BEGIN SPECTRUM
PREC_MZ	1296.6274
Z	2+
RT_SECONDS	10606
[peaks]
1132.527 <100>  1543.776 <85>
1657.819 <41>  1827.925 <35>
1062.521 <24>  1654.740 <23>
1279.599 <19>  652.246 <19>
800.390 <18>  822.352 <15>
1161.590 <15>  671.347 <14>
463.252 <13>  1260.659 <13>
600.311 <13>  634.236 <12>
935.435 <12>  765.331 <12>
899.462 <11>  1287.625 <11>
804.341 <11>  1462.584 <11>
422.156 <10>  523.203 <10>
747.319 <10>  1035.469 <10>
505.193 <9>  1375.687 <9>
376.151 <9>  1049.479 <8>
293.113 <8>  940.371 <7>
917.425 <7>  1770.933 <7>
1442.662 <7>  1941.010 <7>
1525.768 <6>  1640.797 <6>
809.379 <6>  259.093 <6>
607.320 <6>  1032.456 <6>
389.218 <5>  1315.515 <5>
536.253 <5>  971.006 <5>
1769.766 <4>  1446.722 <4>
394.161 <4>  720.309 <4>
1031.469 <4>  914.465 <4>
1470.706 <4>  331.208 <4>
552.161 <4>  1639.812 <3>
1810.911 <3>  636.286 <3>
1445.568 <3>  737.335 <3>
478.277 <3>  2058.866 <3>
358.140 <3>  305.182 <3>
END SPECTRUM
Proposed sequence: ETYEEIGLNPADVVYVEAHGTGTK
Confidence: 0.99
Not ruled out: -
Modified residues: none
Monoisotopic mass: 2591.2391 Da
Error: +0.4 ppm
Explained intensity: 68%
Observed mass: 2591.240 Da
Residues whose order the peaks leave open: E1-Y3, G20-T21, G22-K24
Fragment annotation:
m/z 1543.78: y15+
m/z 1657.82: y16+
m/z 1827.93: y18+
m/z 1062.52: y10+
m/z 652.25: b5+
m/z 800.39: y8+
m/z 822.35: b7+
m/z 1161.59: y11+
m/z 671.35: y7+
m/z 463.25: y5+
m/z 1260.66: y12+
m/z 600.31: y6+
m/z 634.24: b5-H2O+
m/z 935.44: b8+
m/z 765.33: b6+
m/z 899.46: y9+
m/z 1287.63: precursor-H2O++
m/z 804.34: b7-H2O+
m/z 422.16: int YEE
m/z 523.20: b4+
m/z 747.32: b6-H2O+
m/z 505.19: b4-H2O+
m/z 1375.69: y13+
m/z 376.15: b3-H2O+
m/z 1049.48: b9+
m/z 293.11: int YE
m/z 917.43: b8-H2O+
m/z 1941.01: y19+
m/z 1525.77: y15-H2O+
m/z 1640.80: y16-NH3+
m/z 259.09: int EE
m/z 1032.46: b9-NH3+
m/z 971.01: y19++
m/z 1446.72: y14+
m/z 394.16: b3+
m/z 1031.47: b9-H2O+
m/z 914.47: y18++
m/z 1639.81: y16-H2O+
m/z 1810.91: y18-NH3+
m/z 737.34: a6+
m/z 305.18: y3+

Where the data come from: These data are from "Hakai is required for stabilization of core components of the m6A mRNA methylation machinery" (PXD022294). The sample was sourced from Drosophila melanogaster. The sample: strain: S2R+; material: cells; genotype: control knockdown (lacZ dsRNA). The protease here was trypsin. The fragmentation method was HCD, and the measurements were made on Q Exactive Plus.